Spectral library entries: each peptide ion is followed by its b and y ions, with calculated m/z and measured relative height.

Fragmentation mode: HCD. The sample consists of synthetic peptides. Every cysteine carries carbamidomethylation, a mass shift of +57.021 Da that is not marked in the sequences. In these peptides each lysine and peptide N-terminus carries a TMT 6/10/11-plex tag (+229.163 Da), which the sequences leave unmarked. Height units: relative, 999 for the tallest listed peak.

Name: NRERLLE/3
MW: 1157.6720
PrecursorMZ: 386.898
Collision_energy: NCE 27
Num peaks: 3
148.060 300 y1
344.213 999 b1
393.233 100 b4++

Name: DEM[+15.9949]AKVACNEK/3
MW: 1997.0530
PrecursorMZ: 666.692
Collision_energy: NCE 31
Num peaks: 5
345.197 500 b1
574.823 500 b6++
610.341 500 b7++
779.392 500 y4
850.429 999 y5

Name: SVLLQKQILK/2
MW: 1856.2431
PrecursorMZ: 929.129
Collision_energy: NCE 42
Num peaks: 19
317.202 599 b1
376.276 999 y1
416.271 679 b2
489.360 370 y2
529.355 729 b3
564.381 90 b6++
602.444 180 y3
628.411 190 b7++
642.439 420 b4
684.953 70 b8++
721.497 60 y8++
730.502 110 y4
770.497 230 b5
1087.760 70 y5
1127.755 110 b6
1215.819 90 y6
1255.814 190 b7
1328.903 60 y7
1368.898 70 b8

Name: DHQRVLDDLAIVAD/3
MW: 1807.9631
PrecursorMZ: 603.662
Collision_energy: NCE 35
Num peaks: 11
134.045 60 y1
205.082 120 y2
304.150 20 y3
345.197 50 b1
547.301 70 b7++
604.815 270 b8++
661.357 280 b9++
696.875 999 b10++
753.417 330 b11++
802.952 30 b12++
1392.743 30 b10

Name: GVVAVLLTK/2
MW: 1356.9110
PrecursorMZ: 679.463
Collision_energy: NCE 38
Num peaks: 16
287.192 470 b1
376.276 599 y1
386.260 999 b2
477.323 599 y2
485.328 659 b3
556.366 789 b4
590.407 430 y3
655.434 679 b5
703.492 430 y4
768.518 400 b6
802.560 180 y5
873.597 240 y6
881.602 170 b7
972.665 160 y7
982.650 60 b8
1071.734 30 y8

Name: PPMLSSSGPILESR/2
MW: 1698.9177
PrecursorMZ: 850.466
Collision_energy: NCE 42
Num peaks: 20
175.119 559 y1
262.151 999 y2
327.223 50 b1
391.194 90 y3
424.276 30 b2
504.278 100 y4
555.316 330 b3
668.400 280 b4
714.414 110 y6
755.432 170 b5
771.436 180 y7
842.464 100 b6
858.468 90 y8
929.496 110 b7
945.500 90 y9
986.518 390 b8
1032.532 150 y10
1145.616 70 y11
1196.655 30 b10
1373.709 190 y13

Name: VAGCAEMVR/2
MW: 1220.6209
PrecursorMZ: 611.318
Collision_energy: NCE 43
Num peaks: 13
175.119 999 y1
274.187 70 y2
329.239 310 b1
400.276 150 b2
405.228 230 y3
457.297 140 b3
605.308 60 y5
617.328 290 b4
688.365 230 b5
817.408 470 b6
822.360 60 y7
893.397 180 y8
948.448 60 b7

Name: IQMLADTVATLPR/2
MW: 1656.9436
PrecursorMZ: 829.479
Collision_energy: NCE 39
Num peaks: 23
175.119 200 y1
272.172 480 y2
343.254 999 b1
385.256 140 y3
471.313 759 b2
486.303 90 y4
528.806 10 y10++
557.341 110 y5
602.353 470 b3
656.409 70 y6
715.437 340 b4
757.457 929 y7
786.474 200 b5
872.484 140 y8
901.501 450 b6
943.521 220 y9
1002.549 220 b7
1056.605 190 y10
1101.618 100 b8
1172.655 100 b9
1187.645 180 y11
1273.702 50 b10
1315.704 280 y12